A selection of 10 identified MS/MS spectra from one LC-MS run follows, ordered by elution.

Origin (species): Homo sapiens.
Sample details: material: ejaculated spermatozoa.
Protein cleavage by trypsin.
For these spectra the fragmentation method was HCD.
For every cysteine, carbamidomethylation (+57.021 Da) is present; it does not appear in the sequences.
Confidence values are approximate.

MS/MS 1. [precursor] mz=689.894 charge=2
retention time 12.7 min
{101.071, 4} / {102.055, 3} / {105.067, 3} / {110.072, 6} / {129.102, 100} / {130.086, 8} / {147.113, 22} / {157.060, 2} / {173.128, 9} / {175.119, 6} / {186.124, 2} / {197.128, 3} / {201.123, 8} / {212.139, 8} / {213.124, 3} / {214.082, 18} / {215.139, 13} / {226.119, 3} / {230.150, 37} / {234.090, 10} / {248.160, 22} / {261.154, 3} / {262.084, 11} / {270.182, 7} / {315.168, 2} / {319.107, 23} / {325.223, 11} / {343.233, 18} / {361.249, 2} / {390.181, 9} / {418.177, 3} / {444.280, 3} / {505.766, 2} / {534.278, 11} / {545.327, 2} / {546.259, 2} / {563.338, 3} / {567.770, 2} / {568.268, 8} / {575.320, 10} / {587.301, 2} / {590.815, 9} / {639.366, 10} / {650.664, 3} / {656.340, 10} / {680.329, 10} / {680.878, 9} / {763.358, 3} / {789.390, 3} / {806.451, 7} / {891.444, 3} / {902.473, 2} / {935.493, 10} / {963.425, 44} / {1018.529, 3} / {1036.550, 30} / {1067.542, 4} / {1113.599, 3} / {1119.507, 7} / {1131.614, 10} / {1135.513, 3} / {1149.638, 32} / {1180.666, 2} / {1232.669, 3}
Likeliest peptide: TKLTEDKTTLTK (confidence 0.99)
Source protein: EF-hand calcium-binding domain-containing protein 6 (EFCAB6, Q5THR3)
Peak labels: immonium E (102.055), y(1)-H2O (129.102), y(1)-NH3 (130.086), y(1) (147.113), internal LT-H2O (197.128), b(2)-H2O (212.139), b(2)-NH3 (213.124), internal LT (215.139), b(2) (230.150), y(2) (248.160), b(3)-H2O (325.223), b(3) (343.233), y(3) (361.249), b(4) (444.280), y(5)-H2O (545.327), y(5) (563.338), y(10)++ (575.320), y(11)++ (639.366), y(7) (806.451), y(8) (935.493), b(9) (1018.529), y(9) (1036.550), b(10) (1131.614), y(10) (1149.638), b(11) (1232.669)

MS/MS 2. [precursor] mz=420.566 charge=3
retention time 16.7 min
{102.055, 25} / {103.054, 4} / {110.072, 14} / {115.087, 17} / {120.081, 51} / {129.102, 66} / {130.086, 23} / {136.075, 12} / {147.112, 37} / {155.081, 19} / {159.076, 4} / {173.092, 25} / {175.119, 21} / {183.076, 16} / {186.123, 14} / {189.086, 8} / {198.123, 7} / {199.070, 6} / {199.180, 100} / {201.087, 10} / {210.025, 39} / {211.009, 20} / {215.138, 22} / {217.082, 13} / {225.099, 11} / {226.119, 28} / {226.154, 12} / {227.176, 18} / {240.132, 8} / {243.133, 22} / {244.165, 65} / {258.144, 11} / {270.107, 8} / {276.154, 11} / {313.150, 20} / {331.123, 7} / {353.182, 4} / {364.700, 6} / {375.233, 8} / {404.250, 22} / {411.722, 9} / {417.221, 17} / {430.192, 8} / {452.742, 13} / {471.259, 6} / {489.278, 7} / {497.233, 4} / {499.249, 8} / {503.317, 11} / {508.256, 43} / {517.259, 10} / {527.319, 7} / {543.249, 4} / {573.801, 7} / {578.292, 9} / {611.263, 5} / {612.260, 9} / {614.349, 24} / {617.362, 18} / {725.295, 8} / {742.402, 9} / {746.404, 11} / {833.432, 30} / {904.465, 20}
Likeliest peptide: LLEASENVKEK (confidence 0.99)
Source protein: MYCBP-associated protein (MYCBPAP, Q8TBZ2)
Peak labels: immonium E (102.055), y(1)-H2O (129.102), y(1)-NH3 (130.086), y(1) (147.112), a(2) (199.180), b(2) (227.176), y(2)-H2O (258.144), y(2) (276.154), internal SEN (331.123), y(6)-H2O++ (364.700), y(3) (404.250), y(7)++ (417.221), internal SENV (430.192), y(8)++ (452.742), y(4) (503.317), y(9)-H2O++ (508.256), y(9)++ (517.259), y(10)++ (573.801), y(5) (617.362), y(6) (746.404), y(7) (833.432), y(8) (904.465)

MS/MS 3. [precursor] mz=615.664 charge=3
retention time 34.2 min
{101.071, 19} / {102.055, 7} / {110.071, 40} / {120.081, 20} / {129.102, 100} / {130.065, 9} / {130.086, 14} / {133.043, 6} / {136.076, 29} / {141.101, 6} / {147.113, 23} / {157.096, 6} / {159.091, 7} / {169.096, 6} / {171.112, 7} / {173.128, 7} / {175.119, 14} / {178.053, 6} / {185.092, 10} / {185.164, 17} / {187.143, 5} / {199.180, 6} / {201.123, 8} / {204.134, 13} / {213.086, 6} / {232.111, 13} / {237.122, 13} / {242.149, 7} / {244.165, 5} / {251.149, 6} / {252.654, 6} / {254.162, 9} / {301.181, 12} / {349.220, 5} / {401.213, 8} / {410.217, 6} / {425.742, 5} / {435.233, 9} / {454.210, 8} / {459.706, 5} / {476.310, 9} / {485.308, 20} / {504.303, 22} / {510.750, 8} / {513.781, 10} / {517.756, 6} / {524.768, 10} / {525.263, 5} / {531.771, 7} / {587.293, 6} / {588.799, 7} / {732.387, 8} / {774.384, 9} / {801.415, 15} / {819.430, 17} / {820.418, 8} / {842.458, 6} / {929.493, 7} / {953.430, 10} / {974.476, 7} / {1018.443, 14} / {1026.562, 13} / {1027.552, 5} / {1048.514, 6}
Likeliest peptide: RPHLPMSPSTQQPALGK (confidence 0.99)
Source protein: Protein FAM186B (FAM186B, Q8IYM0)
Peak labels: immonium Q (101.071), immonium H (110.071), y(1)-H2O (129.102), y(1)-NH3 (130.086), y(1) (147.113), y(2) (204.134), internal ALG (242.149), b(4)++ (252.654), b(2) (254.162), b(5)++ (301.181), b(7)-H2O++ (401.213), b(7)++ (410.217), a(4) (476.310), y(5) (485.308), b(4) (504.303), y(10)++ (513.781), b(6) (732.387), b(7)-H2O (801.415), b(7) (819.430), y(8) (842.458), y(9) (929.493), y(10) (1026.562)

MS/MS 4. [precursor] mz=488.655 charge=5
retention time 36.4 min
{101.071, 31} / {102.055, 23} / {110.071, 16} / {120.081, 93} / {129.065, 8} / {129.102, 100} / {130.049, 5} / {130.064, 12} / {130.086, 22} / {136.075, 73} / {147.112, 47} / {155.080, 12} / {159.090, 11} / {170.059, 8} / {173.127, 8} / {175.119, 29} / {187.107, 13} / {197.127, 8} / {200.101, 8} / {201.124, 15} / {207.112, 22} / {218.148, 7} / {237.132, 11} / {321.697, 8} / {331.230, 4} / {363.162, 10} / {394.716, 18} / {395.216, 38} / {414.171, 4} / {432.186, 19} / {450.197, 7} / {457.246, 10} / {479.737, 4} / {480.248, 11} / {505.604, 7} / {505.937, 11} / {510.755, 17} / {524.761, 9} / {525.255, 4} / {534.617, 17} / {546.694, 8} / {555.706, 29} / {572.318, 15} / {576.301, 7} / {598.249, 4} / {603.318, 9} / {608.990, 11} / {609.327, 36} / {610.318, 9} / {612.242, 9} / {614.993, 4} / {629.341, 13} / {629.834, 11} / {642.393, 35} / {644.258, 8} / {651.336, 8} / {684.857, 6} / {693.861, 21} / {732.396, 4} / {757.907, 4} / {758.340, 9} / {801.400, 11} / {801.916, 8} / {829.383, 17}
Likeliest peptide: QAYSFQLSKETEEQKPKLER (confidence 0.99)
Source protein: Coiled-coil domain-containing protein 39 (CCDC39, Q9UFE4)
Peak labels: a(1) (101.071), immonium E (102.055), immonium F (120.081), immonium Y (136.075), y(1) (175.119), b(2) (200.101), y(5)++ (321.697), b(3) (363.162), b(4)-H2O (432.186), b(4) (450.197), y(12)+++ (505.604), y(12)+++ isotope (505.937), y(13)+++ (534.617), y(14)+++ (572.318), y(15)+++ (614.993), y(10)++ (629.341), y(5) (642.393), y(11)-H2O++ (684.857), y(11)++ (693.861), y(12)++ (757.907)

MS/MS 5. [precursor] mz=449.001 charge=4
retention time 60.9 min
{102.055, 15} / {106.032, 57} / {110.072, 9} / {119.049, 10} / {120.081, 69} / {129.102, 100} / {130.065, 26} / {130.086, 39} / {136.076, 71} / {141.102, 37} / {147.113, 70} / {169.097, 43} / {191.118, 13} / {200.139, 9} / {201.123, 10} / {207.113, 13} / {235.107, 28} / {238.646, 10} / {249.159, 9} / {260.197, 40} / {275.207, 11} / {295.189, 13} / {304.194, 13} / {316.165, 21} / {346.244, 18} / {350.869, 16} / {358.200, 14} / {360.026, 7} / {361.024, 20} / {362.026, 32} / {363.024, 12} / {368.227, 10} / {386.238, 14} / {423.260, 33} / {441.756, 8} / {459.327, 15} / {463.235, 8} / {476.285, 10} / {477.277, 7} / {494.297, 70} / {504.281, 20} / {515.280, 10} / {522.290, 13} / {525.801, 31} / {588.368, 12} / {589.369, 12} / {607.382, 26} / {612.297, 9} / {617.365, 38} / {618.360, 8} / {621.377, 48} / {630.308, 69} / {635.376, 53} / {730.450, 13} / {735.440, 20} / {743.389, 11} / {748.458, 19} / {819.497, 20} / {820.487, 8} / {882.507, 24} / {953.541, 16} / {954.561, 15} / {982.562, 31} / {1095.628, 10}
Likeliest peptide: SGKLEDIPAFFELAKK (confidence 0.99)
Source protein: Tetratricopeptide repeat protein 21A (TTC21A, Q8NDW8)
Peak labels: immonium E (102.055), immonium F (120.081), y(1)-H2O (129.102), y(1)-NH3 (130.086), y(1) (147.113), y(2) (275.207), internal PAF (316.165), y(3) (346.244), y(9)+++ (350.869), y(6)++ (368.227), b(4) (386.238), y(7)++ (441.756), y(4) (459.327), internal PAFF (463.235), y(8)++ (477.277), b(5) (515.280), y(9)++ (525.801), y(5) (588.368), b(6)-H2O (612.297), b(6) (630.308), y(6) (735.440), b(7) (743.389), y(7) (882.507), y(8) (953.541)

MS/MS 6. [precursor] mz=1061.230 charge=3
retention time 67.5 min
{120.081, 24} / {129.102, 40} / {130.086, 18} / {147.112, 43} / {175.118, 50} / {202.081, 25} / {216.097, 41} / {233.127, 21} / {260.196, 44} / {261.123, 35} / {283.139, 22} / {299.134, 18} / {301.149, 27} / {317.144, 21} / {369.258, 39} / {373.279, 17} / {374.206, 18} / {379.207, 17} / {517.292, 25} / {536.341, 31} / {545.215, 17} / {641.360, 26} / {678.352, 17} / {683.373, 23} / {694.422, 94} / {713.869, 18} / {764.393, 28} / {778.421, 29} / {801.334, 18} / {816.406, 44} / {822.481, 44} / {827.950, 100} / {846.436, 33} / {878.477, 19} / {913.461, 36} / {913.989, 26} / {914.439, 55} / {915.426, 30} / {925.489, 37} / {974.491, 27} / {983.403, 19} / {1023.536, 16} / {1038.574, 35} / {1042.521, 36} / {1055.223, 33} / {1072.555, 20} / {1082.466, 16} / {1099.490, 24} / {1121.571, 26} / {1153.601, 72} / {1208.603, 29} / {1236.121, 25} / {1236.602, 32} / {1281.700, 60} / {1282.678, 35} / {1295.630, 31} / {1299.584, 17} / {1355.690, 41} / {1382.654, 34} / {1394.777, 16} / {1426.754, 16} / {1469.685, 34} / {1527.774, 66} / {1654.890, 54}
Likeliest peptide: VIRPLDQPSSFDATPYIKDLFTCTIKR (confidence 0.99)
Source protein: Cullin-associated NEDD8-dissociated protein 1 (CAND1, Q86VP6)
Peak labels: immonium F (120.081), y(1) (175.118), internal PY-CO (233.127), internal PY (261.123), b(3) (369.258), internal PYI (374.206), b(12)++ (678.352), b(6) (694.422), b(13)++ (713.869), b(14)++ (764.393), y(6) (778.421), b(7) (822.481), y(13)++ (827.950), y(14)++ (878.477), y(15)++ (913.989), y(7) (925.489), y(8) (1038.574), p-H2O+++ (1055.223), b(19)++ (1072.555), y(9) (1153.601), y(21)-NH3++ (1236.121), y(10) (1281.700), b(12) (1355.690), y(11) (1394.777), b(14) (1527.774), y(13) (1654.890)

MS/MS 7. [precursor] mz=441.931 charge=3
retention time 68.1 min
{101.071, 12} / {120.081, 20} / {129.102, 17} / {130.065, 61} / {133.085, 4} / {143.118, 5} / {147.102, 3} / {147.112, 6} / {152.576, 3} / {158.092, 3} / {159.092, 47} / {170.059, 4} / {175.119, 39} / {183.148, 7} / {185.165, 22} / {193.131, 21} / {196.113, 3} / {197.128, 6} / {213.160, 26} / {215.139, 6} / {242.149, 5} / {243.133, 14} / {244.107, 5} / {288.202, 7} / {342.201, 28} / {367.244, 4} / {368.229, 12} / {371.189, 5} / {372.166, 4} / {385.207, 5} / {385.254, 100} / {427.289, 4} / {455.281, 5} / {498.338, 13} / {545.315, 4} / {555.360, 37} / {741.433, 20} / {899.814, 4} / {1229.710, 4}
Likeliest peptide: VLEIQWGIPIR (confidence 0.99)
Source protein: Protein SPATA31F1 (SPATA31F1, Q6ZU69)
Peak labels: immonium Q (101.071), y(1)-NH3 (158.092), immonium W (159.092), y(1) (175.119), a(2) (185.165), y(3)++ (193.131), b(2) (213.160), internal LE-CO (215.139), internal IQ (242.149), internal LE (243.133), internal WG (244.107), y(2) (288.202), b(3) (342.201), y(3)-H2O (367.244), y(3)-NH3 (368.229), internal EIQ (371.189), internal QWG (372.166), y(3) (385.254), a(4) (427.289), b(4) (455.281), y(4) (498.338), y(5) (555.360), y(6) (741.433)

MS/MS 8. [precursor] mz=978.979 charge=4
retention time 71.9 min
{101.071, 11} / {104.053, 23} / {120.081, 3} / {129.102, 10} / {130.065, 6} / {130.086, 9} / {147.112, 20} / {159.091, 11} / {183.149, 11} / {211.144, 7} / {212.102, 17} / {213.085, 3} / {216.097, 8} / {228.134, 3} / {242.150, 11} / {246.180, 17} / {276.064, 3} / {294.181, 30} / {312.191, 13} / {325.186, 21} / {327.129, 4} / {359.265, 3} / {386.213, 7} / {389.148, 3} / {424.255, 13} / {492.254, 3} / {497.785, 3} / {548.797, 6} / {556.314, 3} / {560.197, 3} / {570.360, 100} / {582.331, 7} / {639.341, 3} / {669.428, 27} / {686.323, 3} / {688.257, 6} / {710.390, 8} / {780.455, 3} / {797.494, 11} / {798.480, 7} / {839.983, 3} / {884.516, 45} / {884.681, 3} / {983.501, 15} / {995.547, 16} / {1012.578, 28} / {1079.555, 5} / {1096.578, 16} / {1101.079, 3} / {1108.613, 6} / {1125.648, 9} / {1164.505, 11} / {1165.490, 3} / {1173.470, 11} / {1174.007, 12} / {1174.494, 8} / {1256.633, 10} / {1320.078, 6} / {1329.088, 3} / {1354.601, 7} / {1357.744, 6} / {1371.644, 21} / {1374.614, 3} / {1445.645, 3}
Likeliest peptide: QTRPVQSWLCDPDAM[Oxidation]EQGETPLTMLQSQVPNIVK (confidence 0.98)
Source protein: Cullin-associated NEDD8-dissociated protein 1 (CAND1, Q86VP6)
Peak labels: a(1) (101.071), immonium M (104.053), y(1)-H2O (129.102), y(1)-NH3 (130.086), y(1) (147.112), immonium W (159.091), internal PL-CO (183.149), internal PL (211.144), b(2)-H2O (212.102), b(2)-NH3 (213.085), internal QS (216.097), internal VQ (228.134), internal LQ (242.150), y(2) (246.180), internal CD (276.064), internal TPL-H2O (294.181), internal TPL (312.191), internal PVQ (325.186), y(3) (359.265), b(3) (386.213), internal LCD (389.148), internal VPNI (424.255), b(8)++ (492.254), y(9)-H2O++ (497.785), b(9)++ (548.797), internal PLTML (556.314), internal PDAM[Oxidation]E (560.197), y(5) (570.360), b(5) (582.331), y(6) (669.428), b(11)++ (686.323), internal PDAM[Oxidation]EQ (688.257), b(6) (710.390), y(7)-NH3 (780.455), y(7) (797.494), y(8) (884.516), b(8) (983.501), y(9)-NH3 (995.547), y(9) (1012.578), b(9)-NH3 (1079.555), b(9) (1096.578), y(10) (1125.648), b(20)-H2O++ (1164.505), b(10) (1256.633), b(23)-H2O++ (1320.078), b(23)++ (1329.088), b(11)-NH3 (1354.601), y(12) (1357.744), b(11) (1371.644)

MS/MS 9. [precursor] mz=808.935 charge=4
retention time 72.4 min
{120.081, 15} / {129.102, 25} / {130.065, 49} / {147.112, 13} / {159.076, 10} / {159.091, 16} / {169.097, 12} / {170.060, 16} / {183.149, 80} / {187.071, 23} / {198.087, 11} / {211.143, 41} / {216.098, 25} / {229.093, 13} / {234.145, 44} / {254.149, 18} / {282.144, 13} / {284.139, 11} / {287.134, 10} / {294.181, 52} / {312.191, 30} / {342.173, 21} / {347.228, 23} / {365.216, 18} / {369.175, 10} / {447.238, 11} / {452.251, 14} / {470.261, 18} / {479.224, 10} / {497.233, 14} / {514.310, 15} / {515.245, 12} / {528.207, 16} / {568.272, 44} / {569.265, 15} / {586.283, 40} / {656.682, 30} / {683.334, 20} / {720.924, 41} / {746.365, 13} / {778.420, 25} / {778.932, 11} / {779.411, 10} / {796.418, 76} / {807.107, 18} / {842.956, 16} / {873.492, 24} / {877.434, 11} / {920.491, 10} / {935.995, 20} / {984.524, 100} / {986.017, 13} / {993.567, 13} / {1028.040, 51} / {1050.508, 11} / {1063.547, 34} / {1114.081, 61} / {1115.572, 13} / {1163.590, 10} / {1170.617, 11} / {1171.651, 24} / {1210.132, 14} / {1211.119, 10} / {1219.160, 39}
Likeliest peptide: EGISQAPIPLTASPWEDLRPSPLSETLISK (confidence 0.99)
Source protein: Golgi-associated RAB2 interactor protein 5B (GARIN5B, Q8N5Q1)
Peak labels: y(1)-H2O (129.102), y(1) (147.112), a(2) (159.076), immonium W (159.091), internal AP (169.097), internal PI-CO (183.149), b(2) (187.071), internal SQ-H2O (198.087), internal PI (211.143), internal SQ (216.098), y(2) (234.145), b(3)-H2O (282.144), internal PW (284.139), internal SQA (287.134), internal PLT-H2O (294.181), internal PLT (312.191), y(3) (347.228), b(4)-H2O (369.175), internal PLTAS (470.261), b(5)-H2O (497.233), b(5) (515.245), internal PWED (528.207), b(6)-H2O (568.272), b(6) (586.283), y(17)+++ (656.682), b(7) (683.334), y(13)++ (720.924), b(8) (796.418), y(15)++ (842.956), y(8)-NH3 (873.492), y(16)++ (935.995), y(17)++ (984.524), y(18)++ (1028.040), y(19)++ (1063.547), y(20)++ (1114.081), b(22)-NH3++ (1163.590), y(21)++ (1170.617), y(11) (1171.651), y(22)++ (1219.160)

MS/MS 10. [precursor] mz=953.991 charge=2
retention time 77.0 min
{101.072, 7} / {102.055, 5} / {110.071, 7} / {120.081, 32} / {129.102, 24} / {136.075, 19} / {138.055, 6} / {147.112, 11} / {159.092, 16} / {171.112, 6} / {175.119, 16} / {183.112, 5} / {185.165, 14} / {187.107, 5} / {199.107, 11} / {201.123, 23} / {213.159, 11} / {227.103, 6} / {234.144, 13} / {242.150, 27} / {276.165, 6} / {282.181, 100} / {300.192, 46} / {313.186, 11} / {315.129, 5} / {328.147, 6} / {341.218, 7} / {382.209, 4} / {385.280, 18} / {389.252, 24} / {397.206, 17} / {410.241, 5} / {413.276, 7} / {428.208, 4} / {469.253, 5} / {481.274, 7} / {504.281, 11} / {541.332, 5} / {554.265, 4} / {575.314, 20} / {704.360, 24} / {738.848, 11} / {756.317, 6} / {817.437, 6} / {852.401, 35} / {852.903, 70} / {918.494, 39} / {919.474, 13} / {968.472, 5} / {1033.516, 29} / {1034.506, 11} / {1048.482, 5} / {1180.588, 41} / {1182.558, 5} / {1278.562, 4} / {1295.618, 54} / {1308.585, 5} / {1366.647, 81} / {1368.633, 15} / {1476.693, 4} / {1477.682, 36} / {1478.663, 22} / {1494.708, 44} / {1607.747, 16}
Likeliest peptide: LSVIQADFDTLEADLTR (confidence 0.99)
Source protein: Coiled-coil domain-containing protein 40 (CCDC40, Q4G0X9)
Peak labels: immonium Q (101.072), immonium E (102.055), immonium F (120.081), y(1) (175.119), b(2)-H2O (183.112), internal VI-CO (185.165), internal SV (187.107), b(2) (201.123), internal VI (213.159), internal IQ (242.150), y(2) (276.165), b(3)-H2O (282.181), b(3) (300.192), internal IQA (313.186), internal QAD (315.129), internal VIQ (341.218), a(4) (385.280), y(3) (389.252), b(4) (413.276), y(4) (504.281), b(5) (541.332), y(5) (575.314), y(6) (704.360), y(13)-H2O++ (738.848), y(7) (817.437), y(8) (918.494), y(9) (1033.516), y(10) (1180.588), y(11) (1295.618), y(12) (1366.647), y(13)-H2O (1476.693), y(13)-NH3 (1477.682), y(13) (1494.708)